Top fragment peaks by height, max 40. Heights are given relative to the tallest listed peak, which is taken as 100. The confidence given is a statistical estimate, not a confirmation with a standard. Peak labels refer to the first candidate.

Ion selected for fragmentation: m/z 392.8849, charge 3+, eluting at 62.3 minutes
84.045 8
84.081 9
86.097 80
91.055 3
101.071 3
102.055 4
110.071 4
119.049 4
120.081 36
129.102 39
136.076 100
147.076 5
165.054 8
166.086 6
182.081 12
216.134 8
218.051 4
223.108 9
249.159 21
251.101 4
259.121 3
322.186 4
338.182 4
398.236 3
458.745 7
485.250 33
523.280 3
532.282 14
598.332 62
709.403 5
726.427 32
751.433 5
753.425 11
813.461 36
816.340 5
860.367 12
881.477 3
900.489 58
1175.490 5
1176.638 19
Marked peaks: y1 +F (166.086), y2 +R (322.186), y3 +Y (485.250), y4 +L (598.332), y5 +K (726.427), y6 +S (813.461), y7 +S (900.489), y8 2+ +Y (532.282), y5-NH3 (709.403), y8-H2O 2+ (523.280), a2 (249.159), parent (1176.638), internal SK (216.134), internal YS-CO (223.108), internal YS (251.101), imm K-NH3 (84.081), imm L/I (86.097), imm F (120.081), imm Y (136.076)
Top hit: LYSSKLYRF (confident)
Modifications: none; Precursor mass error: -0.9 ppm; Intensity explained: 78%; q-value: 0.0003; From protein: BTB/POZ domain-containing protein KCTD20 (KCTD20, Q7Z5Y7); Location: 287-295; Organism: Homo sapiens; Order not shown by the fragments: none

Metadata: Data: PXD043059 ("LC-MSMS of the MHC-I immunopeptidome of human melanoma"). Organism: Homo sapiens. Conditions of this sample: extract: MHC class I immunoprecipitated peptides. Note that the peptides were measured with no protease digestion. The instrument was orbitrap.